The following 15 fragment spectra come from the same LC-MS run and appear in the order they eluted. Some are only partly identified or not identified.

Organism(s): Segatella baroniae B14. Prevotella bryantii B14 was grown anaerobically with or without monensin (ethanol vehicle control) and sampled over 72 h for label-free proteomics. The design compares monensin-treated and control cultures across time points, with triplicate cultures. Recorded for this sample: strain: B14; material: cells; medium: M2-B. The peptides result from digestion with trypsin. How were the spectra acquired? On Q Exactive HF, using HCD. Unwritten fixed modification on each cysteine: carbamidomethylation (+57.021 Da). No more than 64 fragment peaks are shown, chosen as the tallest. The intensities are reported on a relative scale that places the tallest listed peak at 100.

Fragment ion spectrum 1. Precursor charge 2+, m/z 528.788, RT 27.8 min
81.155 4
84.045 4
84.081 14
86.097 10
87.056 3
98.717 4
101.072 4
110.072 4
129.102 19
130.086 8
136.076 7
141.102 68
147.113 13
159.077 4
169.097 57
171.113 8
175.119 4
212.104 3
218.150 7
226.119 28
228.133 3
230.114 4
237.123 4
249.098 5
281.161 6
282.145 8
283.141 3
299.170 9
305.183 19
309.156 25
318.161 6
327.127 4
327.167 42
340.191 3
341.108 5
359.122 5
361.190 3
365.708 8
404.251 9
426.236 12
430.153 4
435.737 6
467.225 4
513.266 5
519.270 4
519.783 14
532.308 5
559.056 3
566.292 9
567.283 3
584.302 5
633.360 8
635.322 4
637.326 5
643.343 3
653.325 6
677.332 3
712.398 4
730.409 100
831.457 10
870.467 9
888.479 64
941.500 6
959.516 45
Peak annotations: 84.045 is immonium Q-NH3 | 84.081 is immonium K-NH3 | 101.072 is immonium Q | 129.102 is y1-H2O | 130.086 is y1-NH3 | 141.102 is a2 | 147.113 is y1 | 159.077 is int GT | 169.097 is b2 | 212.104 is int TQ-H2O | 218.150 is y2 | 226.119 is b3 | 228.133 is int QV | 230.114 is int TQ | 299.170 is a4 | 305.183 is y3 | 309.156 is b4-H2O | 327.167 is b4 | 365.708 is y7++ | 404.251 is y4 | 426.236 is int PTQV | 435.737 is y9-H2O++ | 513.266 is int PTQVS | 519.783 is prec-H2O++ | 532.308 is y5 | 584.302 is int PTQVSA | 633.360 is y6 | 653.325 is b7 | 712.398 is y7-H2O | 730.409 is y7 | 831.457 is y8 | 870.467 is y9-H2O | 888.479 is y9 | 941.500 is y10-H2O | 959.516 is y10
First choice: PAGTPTQVSAK
Match confidence: 0.99
Next best: n/a
Bonds covered: 10 of 10
Order taken from the database: none

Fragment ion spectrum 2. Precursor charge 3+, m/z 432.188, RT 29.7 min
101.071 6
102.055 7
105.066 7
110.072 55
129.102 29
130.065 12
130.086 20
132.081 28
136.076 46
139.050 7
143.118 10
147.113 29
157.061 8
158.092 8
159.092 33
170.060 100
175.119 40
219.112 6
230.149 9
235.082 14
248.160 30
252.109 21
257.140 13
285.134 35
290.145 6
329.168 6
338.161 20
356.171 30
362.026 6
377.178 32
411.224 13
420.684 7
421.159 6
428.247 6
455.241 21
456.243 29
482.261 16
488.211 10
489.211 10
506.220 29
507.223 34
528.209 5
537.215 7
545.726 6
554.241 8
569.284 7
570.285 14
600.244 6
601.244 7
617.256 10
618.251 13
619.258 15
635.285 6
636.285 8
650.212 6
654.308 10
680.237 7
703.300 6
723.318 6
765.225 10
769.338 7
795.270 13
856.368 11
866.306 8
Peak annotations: 110.072 is immonium H | 129.102 is y1-H2O | 130.086 is y1-NH3 | 136.076 is immonium Y | 147.113 is y1 | 159.092 is immonium W | 230.149 is y2-H2O | 248.160 is y2 | 290.145 is y5-H2O++ | 411.224 is y3 | 421.159 is b3-NH3 | 482.261 is y4 | 488.211 is y9-H2O++ | 545.726 is y10-NH3++ | 554.241 is y10++ | 654.308 is y6 | 680.237 is b6-NH3 | 769.338 is y7 | 795.270 is b7-NH3 | 856.368 is y8 | 866.306 is b8-NH3
First choice: WNHSDGDAYTK as its M+1 isotope
Match confidence: 0.99
Next best: n/a
Bonds covered: 8 of 10
Order taken from the database: N2-H3, G6-D7

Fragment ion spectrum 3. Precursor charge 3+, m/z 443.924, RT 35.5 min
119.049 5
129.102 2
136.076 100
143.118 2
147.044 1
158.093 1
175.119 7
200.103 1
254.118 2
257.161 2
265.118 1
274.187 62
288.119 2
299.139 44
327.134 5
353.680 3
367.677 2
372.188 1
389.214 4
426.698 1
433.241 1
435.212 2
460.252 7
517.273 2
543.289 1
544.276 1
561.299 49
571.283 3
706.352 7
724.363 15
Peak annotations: 129.102 is y1-H2O | 143.118 is a2 | 433.241 is y4
First choice: VAQIKNEIANTK as its M+1 isotope
Match confidence: 0.60
Next best: n/a

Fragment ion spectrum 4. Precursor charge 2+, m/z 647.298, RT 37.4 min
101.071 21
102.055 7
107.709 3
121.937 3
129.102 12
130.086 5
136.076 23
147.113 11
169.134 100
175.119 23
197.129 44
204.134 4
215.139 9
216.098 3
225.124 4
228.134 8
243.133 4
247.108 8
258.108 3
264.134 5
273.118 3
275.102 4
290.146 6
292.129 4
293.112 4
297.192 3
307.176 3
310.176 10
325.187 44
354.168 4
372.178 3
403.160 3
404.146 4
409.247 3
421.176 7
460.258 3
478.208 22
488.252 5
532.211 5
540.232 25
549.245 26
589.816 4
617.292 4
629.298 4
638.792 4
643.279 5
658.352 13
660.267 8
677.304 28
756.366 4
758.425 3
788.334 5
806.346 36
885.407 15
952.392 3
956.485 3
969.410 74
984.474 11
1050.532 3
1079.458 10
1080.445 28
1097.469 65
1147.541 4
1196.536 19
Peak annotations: 101.071 is immonium Q | 102.055 is immonium E | 136.076 is immonium Y | 169.134 is a2 | 175.119 is y1 | 197.129 is b2 | 228.134 is int VQ | 258.108 is int EQ | 264.134 is int QY-CO | 273.118 is y2-NH3 | 275.102 is int YE-H2O | 290.146 is y2 | 292.129 is int QY | 293.112 is int YE | 297.192 is a3 | 307.176 is b3-H2O | 325.187 is b3 | 460.258 is a4 | 478.208 is y4 | 488.252 is b4 | 540.232 is y9-H2O++ | 549.245 is y5 | 617.292 is b5 | 677.304 is y6 | 788.334 is y7-H2O | 806.346 is y7 | 952.392 is y8-NH3 | 969.410 is y8 | 1079.458 is y9-H2O | 1080.445 is y9-NH3 | 1097.469 is y9 | 1196.536 is y10
First choice: PVQYEQAGMDR
Match confidence: 0.99
Next best: n/a
Bonds covered: 9 of 10
Order taken from the database: G8-M9

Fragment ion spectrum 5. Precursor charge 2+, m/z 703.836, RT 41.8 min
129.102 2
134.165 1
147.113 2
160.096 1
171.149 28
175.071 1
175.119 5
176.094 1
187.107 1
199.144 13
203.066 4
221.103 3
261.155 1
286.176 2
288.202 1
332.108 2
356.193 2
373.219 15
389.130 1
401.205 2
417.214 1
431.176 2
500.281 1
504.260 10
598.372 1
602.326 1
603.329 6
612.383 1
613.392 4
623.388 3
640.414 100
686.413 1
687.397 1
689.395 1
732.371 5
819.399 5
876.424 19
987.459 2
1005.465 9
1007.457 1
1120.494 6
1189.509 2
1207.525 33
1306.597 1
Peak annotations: 171.149 is a2 | 175.071 is int SD-CO | 175.119 is y1 | 187.107 is int VS | 199.144 is b2 | 203.066 is int SD | 286.176 is b3 | 332.108 is int SDE | 356.193 is y3-NH3 | 373.219 is y3 | 389.130 is int SDEG | 401.205 is b4 | 431.176 is int VSDE | 504.260 is y4 | 603.329 is y5 | 732.371 is y6 | 819.399 is y7 | 876.424 is y8 | 987.459 is y9-H2O | 1005.465 is y9 | 1120.494 is y10 | 1189.509 is y11-H2O | 1207.525 is y11 | 1306.597 is y12
First choice: VVSDEGSEVMPTR as its M+1 isotope
Match confidence: 0.99
Next best: n/a
Bonds covered: 11 of 12
Order taken from the database: P11-T12

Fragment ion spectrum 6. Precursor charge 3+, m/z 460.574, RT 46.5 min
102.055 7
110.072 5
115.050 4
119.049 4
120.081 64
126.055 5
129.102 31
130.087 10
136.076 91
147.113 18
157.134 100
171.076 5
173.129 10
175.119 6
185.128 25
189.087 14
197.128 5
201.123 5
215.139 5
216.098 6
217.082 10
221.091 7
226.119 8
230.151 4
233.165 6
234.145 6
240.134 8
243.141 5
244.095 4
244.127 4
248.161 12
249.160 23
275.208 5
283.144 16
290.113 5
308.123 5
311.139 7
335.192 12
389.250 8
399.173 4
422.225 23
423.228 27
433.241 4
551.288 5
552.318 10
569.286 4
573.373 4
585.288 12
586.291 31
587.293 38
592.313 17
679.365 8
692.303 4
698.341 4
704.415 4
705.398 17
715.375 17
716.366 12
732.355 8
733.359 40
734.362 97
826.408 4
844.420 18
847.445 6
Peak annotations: 102.055 is immonium E | 129.102 is y1-H2O | 130.087 is y1-NH3 | 136.076 is immonium Y | 147.113 is y1 | 249.160 is a2 | 275.208 is y2 | 290.113 is int YGS-H2O | 308.123 is int YGS | 389.250 is y3 | 551.288 is y9++ | 552.318 is y4 | 698.341 is y5-NH3 | 715.375 is y5 | 826.408 is b7 | 844.420 is y6
First choice: LYGSIEYYNKK as its M+2 isotope
Match confidence: 0.95
Next best: n/a
Bonds covered: 7 of 10
Order taken from the database: L1-Y2, G3-I5

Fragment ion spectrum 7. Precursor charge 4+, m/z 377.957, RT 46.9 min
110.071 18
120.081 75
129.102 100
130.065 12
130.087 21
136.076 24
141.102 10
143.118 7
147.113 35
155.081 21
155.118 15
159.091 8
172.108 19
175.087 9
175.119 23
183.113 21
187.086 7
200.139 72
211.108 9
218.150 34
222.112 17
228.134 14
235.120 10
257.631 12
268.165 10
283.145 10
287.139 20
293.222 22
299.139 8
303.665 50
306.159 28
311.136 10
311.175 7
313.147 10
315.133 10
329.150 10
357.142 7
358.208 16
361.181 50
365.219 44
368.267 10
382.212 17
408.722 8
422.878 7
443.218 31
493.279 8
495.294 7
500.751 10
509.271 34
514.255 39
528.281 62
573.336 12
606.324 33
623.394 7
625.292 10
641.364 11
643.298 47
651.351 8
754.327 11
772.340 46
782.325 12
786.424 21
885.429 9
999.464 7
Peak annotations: 110.071 is immonium H | 175.119 is y1 | 222.112 is y3++ | 257.631 is y4++ | 268.165 is int PGL | 306.159 is y2 | 313.147 is y5-H2O++ | 422.878 is y11+++ | 443.218 is y3 | 495.294 is int PGLNI | 514.255 is y4 | 625.292 is y5-H2O | 643.298 is y5 | 754.327 is y6-H2O | 772.340 is y6 | 885.429 is y7 | 999.464 is y8
First choice: IKPGLNIEEAHMR as its M+1 isotope
Match confidence: 0.99
Next best: n/a
Bonds covered: 9 of 12
Order taken from the database: I1-K2, P3-L5

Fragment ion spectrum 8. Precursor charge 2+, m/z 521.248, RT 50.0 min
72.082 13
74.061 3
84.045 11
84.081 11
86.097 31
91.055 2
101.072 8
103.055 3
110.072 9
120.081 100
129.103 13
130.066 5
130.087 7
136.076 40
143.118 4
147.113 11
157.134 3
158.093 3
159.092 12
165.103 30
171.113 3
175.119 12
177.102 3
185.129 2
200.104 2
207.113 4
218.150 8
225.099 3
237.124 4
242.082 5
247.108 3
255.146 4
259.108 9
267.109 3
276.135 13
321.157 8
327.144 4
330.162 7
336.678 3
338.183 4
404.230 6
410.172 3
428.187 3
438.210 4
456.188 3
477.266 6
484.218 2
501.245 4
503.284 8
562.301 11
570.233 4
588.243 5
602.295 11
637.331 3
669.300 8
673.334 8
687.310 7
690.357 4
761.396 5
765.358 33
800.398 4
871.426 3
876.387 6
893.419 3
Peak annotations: 74.061 is immonium T | 84.045 is immonium Q-NH3 | 101.072 is immonium Q | 120.081 is immonium F | 136.076 is immonium Y | 158.093 is y1-NH3 | 175.119 is y1 | 259.108 is b2-NH3 | 276.135 is b2 | 321.157 is y2-NH3 | 338.183 is y2 | 438.210 is y6-H2O++ | 484.218 is y3-NH3 | 501.245 is y3 | 602.295 is y4 | 765.358 is y5 | 876.387 is y6-NH3 | 893.419 is y6
First choice: FQYTYYR as its M+1 isotope
Match confidence: 0.99
Next best: n/a
Bonds covered: 6 of 6
Order taken from the database: none

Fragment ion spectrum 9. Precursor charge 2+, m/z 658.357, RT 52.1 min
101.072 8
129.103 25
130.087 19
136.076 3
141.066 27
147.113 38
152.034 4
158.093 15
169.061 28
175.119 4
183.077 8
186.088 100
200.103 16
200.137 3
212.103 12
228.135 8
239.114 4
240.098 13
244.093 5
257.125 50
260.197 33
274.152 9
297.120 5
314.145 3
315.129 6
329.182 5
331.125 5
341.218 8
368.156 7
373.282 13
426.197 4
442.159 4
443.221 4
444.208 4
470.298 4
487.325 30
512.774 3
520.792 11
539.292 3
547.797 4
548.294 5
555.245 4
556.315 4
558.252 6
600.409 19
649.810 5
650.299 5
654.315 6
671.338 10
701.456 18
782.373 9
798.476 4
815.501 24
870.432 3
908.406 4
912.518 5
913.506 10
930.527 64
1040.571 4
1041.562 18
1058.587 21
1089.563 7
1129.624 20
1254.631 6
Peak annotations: 101.072 is immonium Q | 129.103 is y1-H2O | 130.087 is y1-NH3 | 147.113 is y1 | 158.093 is a2 | 169.061 is b2-NH3 | 186.088 is b2 | 200.103 is int AQ | 228.135 is int LN | 239.114 is b3-H2O | 240.098 is b3-NH3 | 244.093 is int QD | 257.125 is b3 | 260.197 is y2 | 314.145 is int NAQ | 315.129 is int AQD | 329.182 is int NTL | 331.125 is int DNT | 341.218 is int LNI | 368.156 is b4-NH3 | 373.282 is y3 | 444.208 is int DNTL | 470.298 is y4-NH3 | 487.325 is y4 | 520.792 is y9-H2O++ | 556.315 is y10-H2O++ | 600.409 is y5 | 701.456 is y6 | 798.476 is y7-NH3 | 815.501 is y7 | 912.518 is y8-H2O | 913.506 is y8-NH3 | 930.527 is y8 | 1040.571 is y9-H2O | 1041.562 is y9-NH3 | 1058.587 is y9 | 1129.624 is y10
First choice: ANAQDNTLNIIK as its M+1 isotope
Match confidence: 0.99
Next best: n/a
Bonds covered: 10 of 11
Order taken from the database: A1-N2

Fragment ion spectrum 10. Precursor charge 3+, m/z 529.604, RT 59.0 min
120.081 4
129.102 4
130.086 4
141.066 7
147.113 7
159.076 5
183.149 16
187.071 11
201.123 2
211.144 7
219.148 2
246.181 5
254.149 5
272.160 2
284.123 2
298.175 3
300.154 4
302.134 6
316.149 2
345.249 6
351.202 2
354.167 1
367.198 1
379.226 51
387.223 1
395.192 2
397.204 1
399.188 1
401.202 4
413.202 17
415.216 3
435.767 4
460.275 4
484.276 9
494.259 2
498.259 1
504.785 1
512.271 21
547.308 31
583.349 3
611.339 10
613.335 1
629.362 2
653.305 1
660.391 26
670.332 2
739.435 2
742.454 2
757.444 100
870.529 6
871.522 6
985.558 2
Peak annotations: 120.081 is immonium F | 219.148 is a2 | 504.785 is y8++ | 629.362 is y5 | 670.332 is y11++ | 742.454 is y6
First choice: FVDSEHEINNILR as its M+1 isotope
Match confidence: 0.60
Next best: n/a

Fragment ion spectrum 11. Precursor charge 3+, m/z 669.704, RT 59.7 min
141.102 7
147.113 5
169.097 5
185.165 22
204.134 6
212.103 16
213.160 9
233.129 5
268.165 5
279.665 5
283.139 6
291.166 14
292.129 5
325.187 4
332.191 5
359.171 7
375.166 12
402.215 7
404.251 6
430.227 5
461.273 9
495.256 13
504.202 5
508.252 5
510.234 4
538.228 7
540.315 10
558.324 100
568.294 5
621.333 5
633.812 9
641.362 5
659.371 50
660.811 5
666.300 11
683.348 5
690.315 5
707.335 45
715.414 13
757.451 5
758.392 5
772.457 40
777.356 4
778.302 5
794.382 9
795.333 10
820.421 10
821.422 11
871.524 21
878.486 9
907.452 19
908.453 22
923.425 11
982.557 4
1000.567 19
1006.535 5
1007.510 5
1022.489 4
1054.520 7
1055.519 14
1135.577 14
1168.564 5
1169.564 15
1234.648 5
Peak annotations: 147.113 is y1 | 185.165 is a2 | 213.160 is b2 | 268.165 is int PGI | 279.665 is y6++ | 291.166 is y3 | 292.129 is int YQ | 325.187 is int PGIG | 375.166 is int PYN | 404.251 is y4 | 461.273 is y5 | 495.256 is b8-NH3++ | 538.228 is int PYNY | 540.315 is y6-H2O | 558.324 is y6 | 568.294 is b9++ | 641.362 is y7-H2O | 659.371 is y7 | 715.414 is b6 | 772.457 is y8 | 795.333 is int PYNYQE | 871.524 is y9 | 982.557 is y10-H2O | 1000.567 is y10 | 1006.535 is b8 | 1135.577 is b9 | 1234.648 is b10
First choice: VLKPYNYQEVITPGIGSK as its M+1 isotope
Match confidence: 0.99
Next best: n/a
Bonds covered: 11 of 17
Order taken from the database: V1-L2, K3-N6, Y7-Q8, G16-S17

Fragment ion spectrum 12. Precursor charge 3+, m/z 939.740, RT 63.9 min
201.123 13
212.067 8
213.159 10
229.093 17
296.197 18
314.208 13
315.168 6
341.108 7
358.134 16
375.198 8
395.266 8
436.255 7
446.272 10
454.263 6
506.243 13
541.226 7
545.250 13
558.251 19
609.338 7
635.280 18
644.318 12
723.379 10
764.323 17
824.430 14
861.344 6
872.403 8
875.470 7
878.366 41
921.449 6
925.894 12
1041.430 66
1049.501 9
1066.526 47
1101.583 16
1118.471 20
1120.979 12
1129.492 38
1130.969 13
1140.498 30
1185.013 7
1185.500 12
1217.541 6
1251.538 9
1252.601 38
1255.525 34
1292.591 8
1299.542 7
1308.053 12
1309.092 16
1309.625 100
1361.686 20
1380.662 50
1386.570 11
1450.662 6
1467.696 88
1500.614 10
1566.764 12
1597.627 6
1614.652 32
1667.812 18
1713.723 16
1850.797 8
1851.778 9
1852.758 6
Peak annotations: 201.123 is b2 | 229.093 is int NN | 315.168 is b3 | 358.134 is int NNE | 375.198 is y3 | 506.243 is y4 | 541.226 is b5-NH3 | 545.250 is int PFYH | 558.251 is b5 | 635.280 is y5 | 644.318 is int PFYHV | 764.323 is y6 | 861.344 is y7-NH3 | 878.366 is y7 | 925.894 is y15++ | 1041.430 is y8 | 1120.979 is y18-NH3++ | 1129.492 is y18++ | 1140.498 is y9 | 1185.013 is y19-H2O++ | 1185.500 is y19-NH3++ | 1255.525 is y10 | 1299.542 is y21-NH3++ | 1308.053 is y21++ | 1386.570 is y11 | 1500.614 is y12 | 1597.627 is y13-NH3 | 1614.652 is y13 | 1713.723 is y14 | 1850.797 is y15
First choice: SINNEPFYHVNNMDVYNEEMAER as its M+2 isotope
Match confidence: 0.99
Next best: n/a
Bonds covered: 16 of 22
Order taken from the database: S1-I2, N4-E5, P6-Y8, A21-R23

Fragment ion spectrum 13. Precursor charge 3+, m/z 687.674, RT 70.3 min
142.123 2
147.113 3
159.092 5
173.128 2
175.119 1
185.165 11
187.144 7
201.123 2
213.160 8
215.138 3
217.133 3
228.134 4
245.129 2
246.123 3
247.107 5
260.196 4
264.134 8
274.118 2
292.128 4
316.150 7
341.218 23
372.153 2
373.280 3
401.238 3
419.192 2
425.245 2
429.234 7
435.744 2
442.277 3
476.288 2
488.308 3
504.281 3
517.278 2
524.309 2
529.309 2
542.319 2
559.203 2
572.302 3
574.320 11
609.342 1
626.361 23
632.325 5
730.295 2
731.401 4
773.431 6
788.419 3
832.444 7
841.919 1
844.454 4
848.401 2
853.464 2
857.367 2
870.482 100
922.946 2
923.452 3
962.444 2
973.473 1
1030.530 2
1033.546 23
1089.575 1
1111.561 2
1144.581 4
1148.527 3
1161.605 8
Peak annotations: 147.113 is y1 | 187.144 is a2 | 215.138 is b2 | 260.196 is y2 | 632.325 is y5 | 730.295 is b6 | 731.401 is y6 | 832.444 is y7 | 1089.575 is y10
First choice: LTYNDVEIGSITVNEELK, carrying an aluminium ion in place of three protons (+23.958 Da) at an undetermined site
Match confidence: 0.40
Next best: n/a

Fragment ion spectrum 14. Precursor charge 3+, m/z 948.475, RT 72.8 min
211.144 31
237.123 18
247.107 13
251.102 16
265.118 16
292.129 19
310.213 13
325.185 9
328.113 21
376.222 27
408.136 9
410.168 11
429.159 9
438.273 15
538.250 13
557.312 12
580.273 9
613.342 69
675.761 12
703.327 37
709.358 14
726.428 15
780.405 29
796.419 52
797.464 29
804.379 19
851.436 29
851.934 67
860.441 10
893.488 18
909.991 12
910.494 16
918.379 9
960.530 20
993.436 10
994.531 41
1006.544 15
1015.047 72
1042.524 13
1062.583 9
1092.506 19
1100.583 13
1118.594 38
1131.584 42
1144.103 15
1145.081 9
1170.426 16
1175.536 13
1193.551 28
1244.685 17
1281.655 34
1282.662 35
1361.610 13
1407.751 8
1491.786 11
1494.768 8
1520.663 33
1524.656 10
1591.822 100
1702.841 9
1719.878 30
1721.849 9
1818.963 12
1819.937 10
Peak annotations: 211.144 is int PL | 237.123 is a2 | 247.107 is b2-H2O | 251.102 is int SY | 265.118 is b2 | 292.129 is int YQ | 310.213 is int PLV | 325.185 is int NPL | 410.168 is b3-H2O | 438.273 is int PLVQ | 709.358 is y6 | 780.405 is y7 | 796.419 is y14++ | 851.436 is y15-H2O++ | 851.934 is y15-NH3++ | 860.441 is y15++ | 893.488 is y8 | 909.991 is y16++ | 910.494 is y16++ iso1 | 994.531 is y9 | 1006.544 is y18-NH3++ | 1015.047 is y18++ | 1100.583 is y20++ | 1131.584 is y10 | 1144.103 is y21++ | 1244.685 is y11 | 1407.751 is y12 | 1494.768 is y13 | 1591.822 is y14 | 1702.841 is y15-NH3 | 1719.878 is y15 | 1818.963 is y16
First choice: YTYQSGNPLVQPSYLHTIAANVSYR as its M+1 isotope
Match confidence: 0.95
Next best: n/a
Bonds covered: 15 of 24
Order taken from the database: Y1-T2, Y3-Q4, G6-N7, P8-L9, A20-R25

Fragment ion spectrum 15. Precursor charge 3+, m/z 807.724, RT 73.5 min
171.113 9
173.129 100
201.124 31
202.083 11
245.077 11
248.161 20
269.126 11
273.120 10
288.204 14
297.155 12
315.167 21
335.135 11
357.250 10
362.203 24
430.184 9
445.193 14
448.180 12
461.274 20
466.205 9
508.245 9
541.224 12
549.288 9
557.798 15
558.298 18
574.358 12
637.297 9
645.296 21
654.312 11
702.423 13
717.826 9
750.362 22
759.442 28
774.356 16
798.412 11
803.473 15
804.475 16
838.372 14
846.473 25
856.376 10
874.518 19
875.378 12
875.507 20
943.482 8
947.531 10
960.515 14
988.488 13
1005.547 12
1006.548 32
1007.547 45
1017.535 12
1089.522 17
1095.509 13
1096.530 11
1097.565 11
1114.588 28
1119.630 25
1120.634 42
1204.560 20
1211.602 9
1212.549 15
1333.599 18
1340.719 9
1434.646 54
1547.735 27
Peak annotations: 173.129 is a2 | 201.124 is b2 | 248.161 is y2 | 297.155 is int INS-H2O | 315.167 is int INS | 445.193 is b4 | 508.245 is y4 | 645.296 is y5 | 654.312 is b6-H2O | 717.826 is y12++ | 774.356 is y6 | 988.488 is y8 | 1089.522 is y9 | 1204.560 is y10 | 1333.599 is y11 | 1434.646 is y12 | 1547.735 is y13
First choice: SIEDINSLITEDTLTEHMETK as its M+2 isotope
Match confidence: 0.98
Next best: n/a
Bonds covered: 12 of 20
Order taken from the database: S1-I2, E3-D4, I5-L8, L14-T15, M18-E19, T20-K21